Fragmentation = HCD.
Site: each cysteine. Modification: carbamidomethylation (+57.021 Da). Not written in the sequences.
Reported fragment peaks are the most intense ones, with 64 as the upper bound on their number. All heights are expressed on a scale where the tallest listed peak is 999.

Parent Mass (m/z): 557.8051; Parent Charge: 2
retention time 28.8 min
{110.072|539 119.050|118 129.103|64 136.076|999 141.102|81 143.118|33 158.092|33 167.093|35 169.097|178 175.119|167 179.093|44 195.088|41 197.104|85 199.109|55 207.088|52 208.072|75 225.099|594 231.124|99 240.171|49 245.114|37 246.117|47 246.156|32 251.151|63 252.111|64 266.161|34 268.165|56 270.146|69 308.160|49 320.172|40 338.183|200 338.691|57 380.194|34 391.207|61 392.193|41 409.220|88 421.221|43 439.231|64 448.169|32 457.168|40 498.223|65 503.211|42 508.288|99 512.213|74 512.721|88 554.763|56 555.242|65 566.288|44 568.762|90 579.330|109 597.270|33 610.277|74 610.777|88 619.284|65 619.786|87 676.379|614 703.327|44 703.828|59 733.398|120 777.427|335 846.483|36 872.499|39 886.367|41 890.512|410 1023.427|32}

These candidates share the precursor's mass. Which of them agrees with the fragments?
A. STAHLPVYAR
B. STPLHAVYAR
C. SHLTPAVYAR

C, sequence SHLTPAVYAR.

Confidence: 99%
Marked peaks: {"175.119": "y(1) +R", "246.156": "y(2) +A", "409.220": "y(3) +Y", "508.288": "y(4) +V", "579.330": "y(5) +A", "676.379": "y(6) +P", "338.691": "y(6)²⁺", "777.427": "y(7) +T", "890.512": "y(8) +L", "225.099": "b(2) +SH", "338.183": "b(3) +L", "439.231": "b(4) +T", "158.092": "y(1)-NH3", "391.207": "y(3)-H2O", "392.193": "y(3)-NH3", "872.499": "y(8)-H2O", "207.088": "b(2)-H2O", "320.172": "b(3)-H2O", "421.221": "b(4)-H2O", "197.104": "a(2)", "141.102": "PA-CO internal", "169.097": "PA internal", "199.109": "TP internal", "251.151": "HL internal", "268.165": "PAV internal", "270.146": "TPA internal", "110.072": "Imm-H", "136.076": "Imm-Y"}